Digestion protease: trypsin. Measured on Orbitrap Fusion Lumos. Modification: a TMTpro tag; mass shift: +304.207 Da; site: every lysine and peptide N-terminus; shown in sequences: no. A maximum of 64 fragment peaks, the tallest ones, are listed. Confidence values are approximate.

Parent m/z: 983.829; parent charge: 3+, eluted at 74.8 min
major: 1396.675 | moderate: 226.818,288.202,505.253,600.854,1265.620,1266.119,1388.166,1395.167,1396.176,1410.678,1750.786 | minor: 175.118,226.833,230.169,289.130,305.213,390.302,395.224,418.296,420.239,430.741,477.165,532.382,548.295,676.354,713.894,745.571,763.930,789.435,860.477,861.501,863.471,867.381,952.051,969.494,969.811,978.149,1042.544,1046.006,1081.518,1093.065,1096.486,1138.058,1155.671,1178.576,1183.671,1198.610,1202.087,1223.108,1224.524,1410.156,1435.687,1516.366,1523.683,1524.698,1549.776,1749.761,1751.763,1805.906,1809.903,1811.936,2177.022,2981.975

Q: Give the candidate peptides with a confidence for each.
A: DGAQLAALRPEVAEQTETMEQAMR (prob. 99%)

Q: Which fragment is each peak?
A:
y1 175.118
y4 505.253
y9 1096.486
y10 1224.524
y13 1523.683
y15 1749.761
y23++ 1265.620
b1 420.239
b3 548.295
b4 676.354
b5 789.435
b6 860.477
b9++ 600.854
b11++ 713.894
b14++ 863.471
b17++ 1042.544
b18++ 1093.065
b20++ 1223.108
b23++ 1388.166
y2-NH3 289.130
b9-NH3 1183.671
b16-NH3++ 969.494
precursor-NH3+++ 978.149
intact tag 305.213
y23++ iso1 1266.119
y13 iso1 1524.698